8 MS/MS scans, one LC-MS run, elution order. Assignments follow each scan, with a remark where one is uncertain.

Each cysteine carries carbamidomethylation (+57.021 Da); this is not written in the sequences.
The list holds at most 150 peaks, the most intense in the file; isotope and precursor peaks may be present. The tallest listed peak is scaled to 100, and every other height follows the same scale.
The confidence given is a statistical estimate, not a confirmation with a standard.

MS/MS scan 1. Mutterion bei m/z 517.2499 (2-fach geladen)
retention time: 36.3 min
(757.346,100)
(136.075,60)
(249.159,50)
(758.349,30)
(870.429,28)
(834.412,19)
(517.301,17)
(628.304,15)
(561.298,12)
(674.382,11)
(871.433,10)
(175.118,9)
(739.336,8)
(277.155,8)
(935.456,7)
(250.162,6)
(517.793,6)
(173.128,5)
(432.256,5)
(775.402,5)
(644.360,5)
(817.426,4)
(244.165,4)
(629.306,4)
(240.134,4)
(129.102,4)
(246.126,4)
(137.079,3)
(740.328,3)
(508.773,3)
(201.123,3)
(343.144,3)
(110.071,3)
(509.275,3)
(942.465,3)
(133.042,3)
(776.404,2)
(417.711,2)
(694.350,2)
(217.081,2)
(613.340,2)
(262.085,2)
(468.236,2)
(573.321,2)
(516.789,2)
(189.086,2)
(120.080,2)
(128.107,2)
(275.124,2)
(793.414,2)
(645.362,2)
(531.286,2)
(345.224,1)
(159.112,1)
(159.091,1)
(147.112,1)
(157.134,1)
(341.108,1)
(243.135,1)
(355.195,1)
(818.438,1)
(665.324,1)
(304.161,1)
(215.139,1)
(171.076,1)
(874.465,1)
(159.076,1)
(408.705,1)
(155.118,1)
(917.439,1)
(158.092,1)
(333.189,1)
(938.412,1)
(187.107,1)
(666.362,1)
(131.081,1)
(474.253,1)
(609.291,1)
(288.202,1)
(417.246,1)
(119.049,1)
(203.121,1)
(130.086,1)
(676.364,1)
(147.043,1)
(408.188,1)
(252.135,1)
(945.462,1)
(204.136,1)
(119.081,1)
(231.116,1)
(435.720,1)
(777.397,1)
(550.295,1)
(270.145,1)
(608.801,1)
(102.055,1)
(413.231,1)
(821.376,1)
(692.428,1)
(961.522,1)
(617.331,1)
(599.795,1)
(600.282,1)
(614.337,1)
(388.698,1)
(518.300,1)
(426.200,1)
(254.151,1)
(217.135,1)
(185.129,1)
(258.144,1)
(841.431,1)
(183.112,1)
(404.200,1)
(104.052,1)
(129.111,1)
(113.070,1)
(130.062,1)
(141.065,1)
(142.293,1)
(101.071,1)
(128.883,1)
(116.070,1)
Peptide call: YLED(-h2o)GGLER, probability 90%
PTMs: dehydration on D4
Theoretical neutral mass: 1032.4876 Da
Explained intensity: 60%
Cleavages seen: 7 of 8
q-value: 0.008
Fragment assignments: y1 (175.118), y2 (304.161), y3 (417.246), y5 (531.286), y6 (628.304), y7 (757.346), y8 (870.429), y8++ (435.720), b2 (277.155), y1-NH3 (158.092), y7-H2O (739.336), a2 (249.159), LE-CO internal (215.139), LE internal (243.135), ED(-h2o)GG internal (341.108), E immonium (102.055), Y immonium (136.075), Y immonium isotope (137.079), a2 isotope (250.162), y6 isotope (629.306), y7 isotope (758.349), y8 isotope (871.433)

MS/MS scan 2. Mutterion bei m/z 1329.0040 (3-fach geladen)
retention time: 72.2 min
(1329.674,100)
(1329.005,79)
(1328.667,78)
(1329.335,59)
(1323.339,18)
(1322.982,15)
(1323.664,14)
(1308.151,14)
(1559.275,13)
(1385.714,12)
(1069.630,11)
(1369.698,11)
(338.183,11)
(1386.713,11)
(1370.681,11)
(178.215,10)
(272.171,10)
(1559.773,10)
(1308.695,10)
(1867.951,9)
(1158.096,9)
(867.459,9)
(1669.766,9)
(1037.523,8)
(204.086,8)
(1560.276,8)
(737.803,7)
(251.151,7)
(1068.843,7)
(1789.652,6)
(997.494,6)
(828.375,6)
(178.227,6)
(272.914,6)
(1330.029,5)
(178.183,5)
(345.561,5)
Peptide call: IHSLSSNKPQRPVFTHEN(deam)IQGGGEPFQALYNYTPR via the M+1 peak, probability 50%; or IHSLSSNKPQ(deam)RPVFTHENIQGGGEPFQALYNYTPR via the M+1 peak, probability 5%; or something else, probability 45%
Fragment assignments (top candidate): y2 (272.171), y8 (997.494), y11 (1369.698), y15 (1669.766), y27++ (1559.275), b2 (251.151), b3 (338.183), b8 (867.459), b18++ (1037.523), b20++ (1158.096), b24++ (1308.151), p-NH3+++ (1322.982), p+++ (1328.667), p+++ isotope (1329.005), p+++ 2nd isotope (1329.335), p+++ 3rd isotope (1329.674), y27++ isotope (1559.773), y27++ 2nd isotope (1560.276)

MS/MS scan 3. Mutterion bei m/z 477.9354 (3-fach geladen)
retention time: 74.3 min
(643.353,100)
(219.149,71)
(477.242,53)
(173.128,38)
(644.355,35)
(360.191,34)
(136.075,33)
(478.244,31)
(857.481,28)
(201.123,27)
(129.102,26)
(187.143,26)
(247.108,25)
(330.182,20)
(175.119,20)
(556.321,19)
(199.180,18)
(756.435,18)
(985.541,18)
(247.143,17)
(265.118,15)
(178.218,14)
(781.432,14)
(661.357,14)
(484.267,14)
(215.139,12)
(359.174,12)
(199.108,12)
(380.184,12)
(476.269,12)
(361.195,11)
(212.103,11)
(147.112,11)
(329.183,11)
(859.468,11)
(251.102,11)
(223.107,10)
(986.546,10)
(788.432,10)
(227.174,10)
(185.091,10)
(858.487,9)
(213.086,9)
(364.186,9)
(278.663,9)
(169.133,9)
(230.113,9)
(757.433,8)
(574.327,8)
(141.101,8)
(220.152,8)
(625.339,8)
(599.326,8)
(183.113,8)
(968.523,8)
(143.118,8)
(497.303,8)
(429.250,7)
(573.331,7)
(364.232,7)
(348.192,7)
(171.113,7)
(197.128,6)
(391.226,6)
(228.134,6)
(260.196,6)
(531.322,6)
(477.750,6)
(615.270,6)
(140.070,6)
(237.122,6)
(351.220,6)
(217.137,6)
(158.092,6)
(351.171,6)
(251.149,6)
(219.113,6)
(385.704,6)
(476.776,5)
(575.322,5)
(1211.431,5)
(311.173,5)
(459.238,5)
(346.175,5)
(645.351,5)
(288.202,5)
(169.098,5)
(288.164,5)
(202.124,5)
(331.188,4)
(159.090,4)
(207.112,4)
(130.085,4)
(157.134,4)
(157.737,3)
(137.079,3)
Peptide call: no confident match

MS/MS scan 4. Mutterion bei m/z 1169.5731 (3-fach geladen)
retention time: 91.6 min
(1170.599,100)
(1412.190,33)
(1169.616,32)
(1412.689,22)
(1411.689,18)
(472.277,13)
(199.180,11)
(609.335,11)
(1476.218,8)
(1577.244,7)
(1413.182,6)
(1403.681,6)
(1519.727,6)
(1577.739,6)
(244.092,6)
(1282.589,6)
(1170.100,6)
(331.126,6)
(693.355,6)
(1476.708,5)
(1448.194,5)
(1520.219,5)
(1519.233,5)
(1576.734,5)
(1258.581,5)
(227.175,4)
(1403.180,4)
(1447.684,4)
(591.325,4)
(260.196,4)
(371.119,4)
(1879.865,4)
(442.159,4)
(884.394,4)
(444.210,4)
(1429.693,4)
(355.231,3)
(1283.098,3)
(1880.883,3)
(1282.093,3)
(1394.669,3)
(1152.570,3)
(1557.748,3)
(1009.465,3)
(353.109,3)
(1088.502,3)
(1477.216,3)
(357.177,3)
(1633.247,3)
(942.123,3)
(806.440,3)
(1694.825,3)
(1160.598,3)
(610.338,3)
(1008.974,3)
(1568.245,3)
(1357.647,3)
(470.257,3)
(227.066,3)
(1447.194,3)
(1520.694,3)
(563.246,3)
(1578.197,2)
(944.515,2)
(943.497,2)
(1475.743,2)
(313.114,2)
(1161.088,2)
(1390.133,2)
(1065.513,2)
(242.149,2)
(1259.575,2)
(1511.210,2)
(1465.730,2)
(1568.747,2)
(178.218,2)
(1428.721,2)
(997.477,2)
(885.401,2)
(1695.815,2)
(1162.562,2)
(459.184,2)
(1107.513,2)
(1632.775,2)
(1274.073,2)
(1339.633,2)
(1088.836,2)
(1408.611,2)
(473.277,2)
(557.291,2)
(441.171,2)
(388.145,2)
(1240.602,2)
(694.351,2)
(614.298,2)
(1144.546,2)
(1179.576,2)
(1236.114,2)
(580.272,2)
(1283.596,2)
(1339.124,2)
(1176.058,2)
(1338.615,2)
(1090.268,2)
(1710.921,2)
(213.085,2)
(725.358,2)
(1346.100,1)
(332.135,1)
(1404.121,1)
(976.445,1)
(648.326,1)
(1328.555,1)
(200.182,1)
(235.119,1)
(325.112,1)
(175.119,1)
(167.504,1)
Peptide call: LLQDSGAPD(-h2o)GTLNIIHGQHEAVNFICDHPDIK, probability 60%; or LLQDSGAPDGT(-h2o)LNIIHGQHEAVNFICDHPDIK, probability 20%; or something else, probability 20%
Fragment assignments (top candidate): y2 (260.196), y4 (472.277), y5 (609.335), y7 (884.394), y8 (997.477), y9 (1144.546), y10 (1258.581), y11 (1357.647), y12 (1428.721), y13 (1557.748), y14 (1694.825), y16 (1879.865), y17++ (1008.974), y18++ (1065.513), y25++ (1411.689), y26++ (1447.194), y27++ (1475.743), y28++ (1519.233), y29++ (1576.734), b2 (227.175), b3 (355.231), b4 (470.257), b5 (557.291), y5-H2O (591.325), y10-H2O (1240.602), y25-NH3++ (1403.180), y29-NH3++ (1568.245), a2 (199.180), PD internal (213.085), HP internal (235.119), LQ internal (242.149), QD internal (244.092), QDS-H2O internal (313.114), QDS internal (331.126), LQD internal (357.177), QDSG internal (388.145), LQDS internal (444.210), PD(-h2o)GTLN internal (580.272), a2 isotope (200.182), y4 isotope (473.277), y5 isotope (610.338), y7 isotope (885.401), y10 isotope (1259.575), y25-NH3++ isotope (1403.681), y25++ isotope (1412.190), y25++ 2nd isotope (1412.689), y25++ 3rd isotope (1413.182), y26++ isotope (1447.684), y26++ 2nd isotope (1448.194), y28++ isotope (1519.727), y28++ 2nd isotope (1520.219), y29-NH3++ isotope (1568.747), y29++ isotope (1577.244), y29++ 2nd isotope (1577.739), y14 isotope (1695.815), y16 isotope (1880.883)

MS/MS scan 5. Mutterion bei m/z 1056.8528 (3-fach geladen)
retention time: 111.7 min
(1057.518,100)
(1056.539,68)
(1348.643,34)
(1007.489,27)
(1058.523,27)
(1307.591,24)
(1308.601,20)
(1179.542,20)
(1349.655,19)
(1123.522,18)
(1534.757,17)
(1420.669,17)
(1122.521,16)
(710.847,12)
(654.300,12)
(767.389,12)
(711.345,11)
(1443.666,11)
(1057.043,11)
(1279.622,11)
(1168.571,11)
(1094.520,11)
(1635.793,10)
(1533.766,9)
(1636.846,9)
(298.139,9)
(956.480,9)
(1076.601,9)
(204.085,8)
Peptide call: RPVSPYSGYN(deam)GQLLTSVYQPTEMALMHK, probability 90%
PTMs: deamidation on N10
Theoretical neutral mass: 3167.5420 Da
Explained intensity: 53%
Cleavages seen: 8 of 27
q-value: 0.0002
Fragment assignments: y11 (1348.643), y13 (1534.757), y14 (1635.793), b9 (1007.489), b10 (1122.521), b11 (1179.542), b12 (1307.591), b12++ (654.300), b13 (1420.669), b13++ (710.847), b14 (1533.766), b14++ (767.389), y10-NH3 (1168.571), a10 (1094.520), b13++ isotope (711.345), b10 isotope (1123.522), b12 isotope (1308.601), y11 isotope (1349.655)

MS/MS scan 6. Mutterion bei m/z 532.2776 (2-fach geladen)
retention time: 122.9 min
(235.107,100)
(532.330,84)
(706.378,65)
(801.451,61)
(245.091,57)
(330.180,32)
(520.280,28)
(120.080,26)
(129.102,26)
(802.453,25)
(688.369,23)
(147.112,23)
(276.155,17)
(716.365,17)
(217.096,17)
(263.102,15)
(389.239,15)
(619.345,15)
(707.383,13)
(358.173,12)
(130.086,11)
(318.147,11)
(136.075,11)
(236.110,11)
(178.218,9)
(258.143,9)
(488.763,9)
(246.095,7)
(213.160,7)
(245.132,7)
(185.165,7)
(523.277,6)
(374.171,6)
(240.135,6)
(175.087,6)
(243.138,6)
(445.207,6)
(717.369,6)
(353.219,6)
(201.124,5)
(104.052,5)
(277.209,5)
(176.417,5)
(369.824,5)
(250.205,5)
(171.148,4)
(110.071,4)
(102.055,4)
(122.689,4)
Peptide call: D(-h2o)FLSVMLEK, probability 50%; or DFLS(-h2o)VMLEK, probability 15%; or something else, probability 35%
Fragment assignments (top candidate): y1 (147.112), y2 (276.155), y3 (389.239), y4 (520.280), y5 (619.345), y6 (706.378), b2 (245.091), b3 (358.173), b4 (445.207), y1-H2O (129.102), y1-NH3 (130.086), y2-H2O (258.143), y6-H2O (688.369), y7-H2O (801.451), a2 (217.096), a3 (330.180), p-H2O++ (523.277), LS internal (201.124), ML internal (245.132), SVM internal (318.147), MLE internal (374.171), E immonium (102.055), M immonium (104.052), F immonium (120.080), b2 isotope (246.095), y6 isotope (707.383), y7-H2O isotope (802.453)

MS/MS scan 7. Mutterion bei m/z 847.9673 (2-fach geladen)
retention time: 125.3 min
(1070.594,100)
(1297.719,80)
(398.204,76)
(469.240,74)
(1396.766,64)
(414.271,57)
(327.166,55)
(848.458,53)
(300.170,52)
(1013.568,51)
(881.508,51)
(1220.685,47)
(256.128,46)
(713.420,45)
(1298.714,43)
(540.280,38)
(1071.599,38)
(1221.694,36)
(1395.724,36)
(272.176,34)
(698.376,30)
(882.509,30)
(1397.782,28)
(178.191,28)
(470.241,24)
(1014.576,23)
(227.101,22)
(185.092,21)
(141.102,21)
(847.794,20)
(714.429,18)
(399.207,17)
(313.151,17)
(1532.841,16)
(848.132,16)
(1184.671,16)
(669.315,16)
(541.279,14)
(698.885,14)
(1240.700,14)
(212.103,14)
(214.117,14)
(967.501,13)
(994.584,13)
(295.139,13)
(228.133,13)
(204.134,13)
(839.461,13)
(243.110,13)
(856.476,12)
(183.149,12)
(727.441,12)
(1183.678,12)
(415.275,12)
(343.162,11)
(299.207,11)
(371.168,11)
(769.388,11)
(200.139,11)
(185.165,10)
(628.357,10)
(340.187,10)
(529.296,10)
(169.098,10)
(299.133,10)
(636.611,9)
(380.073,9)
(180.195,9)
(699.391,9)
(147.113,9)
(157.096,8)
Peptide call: VSLPNSLQEVVDPLGK, probability 99%
PTMs: none
Theoretical neutral mass: 1693.9251 Da
Explained intensity: 12%
Cleavages seen: 8 of 15
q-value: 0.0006
Fragment assignments: y1 (147.113), y2 (204.134), y4 (414.271), y5 (529.296), y6 (628.357), y7 (727.441), y8 (856.476), y13++ (698.376), b8 (839.461), y3-H2O (299.207), y9-NH3 (967.501), b2-H2O (169.098), y4 isotope (415.275)

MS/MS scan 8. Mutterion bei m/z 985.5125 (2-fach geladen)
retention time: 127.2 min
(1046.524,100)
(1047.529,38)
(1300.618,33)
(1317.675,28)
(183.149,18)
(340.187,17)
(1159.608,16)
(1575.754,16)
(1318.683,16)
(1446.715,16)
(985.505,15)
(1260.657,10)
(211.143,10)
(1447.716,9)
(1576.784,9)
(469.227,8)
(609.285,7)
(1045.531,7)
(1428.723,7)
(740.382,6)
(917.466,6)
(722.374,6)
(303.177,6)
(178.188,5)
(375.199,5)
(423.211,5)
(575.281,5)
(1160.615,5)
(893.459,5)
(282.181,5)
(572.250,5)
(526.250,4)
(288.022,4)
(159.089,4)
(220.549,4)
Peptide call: IAPLEEGTLPFNLAEAQ(deam)R, probability 70%; or IAPLEEGTLPFN(deam)LAEAQR, probability 15%; or something else, probability 15%
Fragment assignments (top candidate): y3 (375.199), y5 (575.281), y9 (1046.524), y10 (1159.608), y11 (1260.657), y12 (1317.675), y13 (1446.715), y14 (1575.754), y16++ (893.459), b3 (282.181), y13-H2O (1428.723), PL-CO internal (183.149), PL internal (211.143), PLE internal (340.187), PLEE internal (469.227), PLEEG internal (526.250), y9 isotope (1047.529), y10 isotope (1160.615), y12 isotope (1318.683), y13 isotope (1447.716)

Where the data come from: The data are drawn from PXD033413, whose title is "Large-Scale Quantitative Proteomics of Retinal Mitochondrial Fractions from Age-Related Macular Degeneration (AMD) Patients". Sampled organism(s): Homo sapiens. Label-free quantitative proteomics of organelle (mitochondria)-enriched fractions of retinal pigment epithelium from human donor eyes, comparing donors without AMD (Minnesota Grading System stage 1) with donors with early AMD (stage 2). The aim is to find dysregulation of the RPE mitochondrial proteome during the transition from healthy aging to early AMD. The protein sample was treated with trypsin for digestion. The instrument used was Orbitrap Fusion Lumos.